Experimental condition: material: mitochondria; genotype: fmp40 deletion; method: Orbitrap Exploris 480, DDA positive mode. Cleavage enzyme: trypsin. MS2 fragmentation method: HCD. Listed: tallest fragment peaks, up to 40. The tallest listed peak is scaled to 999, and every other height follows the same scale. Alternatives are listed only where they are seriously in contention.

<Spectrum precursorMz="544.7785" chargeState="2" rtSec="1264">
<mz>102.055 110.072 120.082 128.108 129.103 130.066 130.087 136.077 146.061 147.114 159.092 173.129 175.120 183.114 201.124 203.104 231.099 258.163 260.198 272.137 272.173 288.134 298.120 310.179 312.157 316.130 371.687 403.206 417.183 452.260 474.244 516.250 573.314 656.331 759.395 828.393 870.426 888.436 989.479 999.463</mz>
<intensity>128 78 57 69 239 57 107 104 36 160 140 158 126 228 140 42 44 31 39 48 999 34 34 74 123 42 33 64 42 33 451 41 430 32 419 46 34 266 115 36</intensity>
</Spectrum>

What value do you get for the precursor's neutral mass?
1087.542 Da, from (m/z − 1.00728) × 2.

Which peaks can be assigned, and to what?
474.244 -> y4, 573.314 -> y5, 759.395 -> y6, 888.436 -> y7, 183.114 -> b2-H2O, 173.129 -> a2, 159.092 -> Imm-W, 201.124 -> b2, 102.055 -> Imm-E, 175.120 -> y1, 312.157 -> b3-H2O, 989.479 -> y8, 403.206 -> y3, 272.137 -> y2-NH3, 231.099 -> int TE, 316.130 -> int EW, 203.104 -> int TE-CO, 516.250 -> b4, 288.134 -> int EW-CO, 298.120 -> int EW-H2O, 870.426 -> y7-H2O, 371.687 -> y6-NH3²⁺

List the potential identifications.
VTEWVANNR [firm, 99%]

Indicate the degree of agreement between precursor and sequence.
The expected m/z is 544.7778, making the error +1.3 ppm.